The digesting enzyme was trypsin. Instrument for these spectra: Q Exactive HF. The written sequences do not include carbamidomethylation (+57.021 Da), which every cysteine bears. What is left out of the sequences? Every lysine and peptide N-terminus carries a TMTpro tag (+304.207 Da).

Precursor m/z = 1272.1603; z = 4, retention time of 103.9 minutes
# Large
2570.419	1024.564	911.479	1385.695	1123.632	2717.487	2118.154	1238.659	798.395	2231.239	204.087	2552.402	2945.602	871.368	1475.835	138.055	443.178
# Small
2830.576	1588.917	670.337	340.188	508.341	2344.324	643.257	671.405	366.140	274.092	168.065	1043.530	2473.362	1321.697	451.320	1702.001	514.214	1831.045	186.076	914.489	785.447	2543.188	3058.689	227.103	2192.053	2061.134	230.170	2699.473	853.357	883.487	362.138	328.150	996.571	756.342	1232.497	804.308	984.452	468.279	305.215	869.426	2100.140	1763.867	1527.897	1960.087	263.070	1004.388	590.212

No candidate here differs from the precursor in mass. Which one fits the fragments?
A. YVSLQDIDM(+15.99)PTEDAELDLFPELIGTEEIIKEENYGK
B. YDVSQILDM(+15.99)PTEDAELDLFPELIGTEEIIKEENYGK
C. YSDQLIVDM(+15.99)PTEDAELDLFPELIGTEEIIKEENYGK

Chosen: C (YSDQLIVDM(+15.99)PTEDAELDLFPELIGTEEIIKEENYGK).

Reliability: 0.99
Interpreted peaks: 2570.419 = y(17) | 1024.564 = b(6) | 911.479 = b(5) | 1385.695 = b(9) | 1123.632 = b(7) | 2717.487 = y(18) | 2118.154 = y(13) | 1238.659 = b(8) | 798.395 = b(4) | 2231.239 = y(14) | 2552.402 = y(17)-H2O | 2945.602 = y(20) | 1475.835 = y(7) | 443.178 = internal-PTED | 2830.576 = y(19) | 1588.917 = y(8) | 670.337 = b(3) | 340.188 = internal-PEL | 508.341 = y(2) | 2344.324 = y(15) | 643.257 = internal-PTEDAE | 671.405 = y(3) | 1043.530 = y(6) | 2473.362 = y(16) | 1321.697 = b(9)-CH4SO | 451.320 = y(1) | 1702.001 = y(9) | 514.214 = internal-PTEDA | 1831.045 = y(10) | 914.489 = y(5) | 785.447 = y(4) | 3058.689 = y(21) | 227.103 = internal-PE | 2192.053 = b(17)-CH4SO | 2061.134 = y(12) | 2699.473 = y(18)-H2O | 883.487 = a(5) | 362.138 = internal-VDM(+15.99) | 328.150 = internal-PTE | 996.571 = a(6) | 468.279 = b(1) | 305.215 = intact tag | 2100.140 = y(13)-H2O | 1763.867 = b(13)-CH4SO | 1960.087 = y(11) | 263.070 = internal-DM(+15.99)